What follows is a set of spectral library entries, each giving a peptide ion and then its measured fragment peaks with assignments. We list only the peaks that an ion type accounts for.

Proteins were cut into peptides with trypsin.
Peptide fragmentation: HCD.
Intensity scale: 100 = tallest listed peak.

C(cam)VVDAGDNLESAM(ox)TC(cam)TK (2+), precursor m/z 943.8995
1627.689;16 y15
1563.693;9 y15-64
1528.625;29 y14
1464.625;17 y14-64
1413.595;19 y13
1349.598;11 y13-64
1342.561;39 y12
1285.535;9 y11
1278.560;19 y12-64
1221.542;6 y11-64
1170.513;15 y10
1106.510;6 y10-64
1056.465;13 y9
992.473;6 y9-64
879.387;12 y8-64
814.341;38 y7
750.344;12 y7-64
727.311;12 y6
656.273;14 y5
592.277;7 y5-64
545.238;7 b5
509.239;16 y4
474.201;22 b4
408.191;9 y3
359.174;25 b3
331.179;7 a3
260.106;89 b2
248.159;6 y2
232.111;100 a2
215.104;6 internal VD
133.043;9 a1
129.102;5 y1-18
Confidence in the match: confident

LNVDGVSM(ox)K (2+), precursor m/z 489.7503
865.410;24 y8
801.410;14 y8-64
751.367;49 y7
687.369;39 y7-64
652.297;52 y6
634.290;4 y6-18
588.299;42 y6-64
537.270;46 y5
480.249;3 y4
473.275;26 y5-64
381.181;33 y3
317.183;16 y3-64
294.148;11 y2
228.134;100 b2
211.108;24 b2-17
200.140;12 a2
147.113;9 y1
129.103;11 y1-18
Confidence in the match: confident